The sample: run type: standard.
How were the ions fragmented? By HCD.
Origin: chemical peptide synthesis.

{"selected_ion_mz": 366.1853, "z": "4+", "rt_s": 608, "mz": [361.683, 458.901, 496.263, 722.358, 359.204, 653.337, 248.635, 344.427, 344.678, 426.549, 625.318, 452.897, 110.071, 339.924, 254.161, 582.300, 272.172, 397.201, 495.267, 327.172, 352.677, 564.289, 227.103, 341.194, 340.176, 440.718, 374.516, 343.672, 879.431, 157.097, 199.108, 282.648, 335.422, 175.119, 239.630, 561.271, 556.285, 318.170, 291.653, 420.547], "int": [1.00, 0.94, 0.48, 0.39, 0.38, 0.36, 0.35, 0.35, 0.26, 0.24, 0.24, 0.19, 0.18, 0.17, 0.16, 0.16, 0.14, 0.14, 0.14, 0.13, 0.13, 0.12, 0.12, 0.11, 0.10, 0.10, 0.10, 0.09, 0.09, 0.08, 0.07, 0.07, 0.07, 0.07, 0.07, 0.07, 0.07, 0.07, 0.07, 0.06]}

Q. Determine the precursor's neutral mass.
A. Neutral mass: 1460.712 Da; formula: (m/z − 1.00728) × 4.

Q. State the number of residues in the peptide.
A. It has 14 residues.

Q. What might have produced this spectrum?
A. SPRPGSSAPEHSPR, 99%

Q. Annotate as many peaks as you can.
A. Imm-H = 110.071, a2 = 157.097, y1 = 175.119, internal PE-CO = 199.108, internal PE = 227.103, y4-H2O(2+) = 239.630, y4(2+) = 248.635, y2-H2O = 254.161, y2 = 272.172, b6-H2O(2+) = 282.648, b6(2+) = 291.653, b3 = 341.194, y13(4+) = 344.427, y13(4+) isotope = 344.678, y6-H2O(2+) = 352.677, y3 = 359.204, y6(2+) = 361.683, y11(3+) = 374.516, y7(2+) = 397.201, y12(3+) = 426.549, y8(2+) = 440.718, y13(3+) = 458.901, b5 = 495.267, y4 = 496.263, y11(2+) = 561.271, b6-H2O = 564.289, b6 = 582.300, y6 = 722.358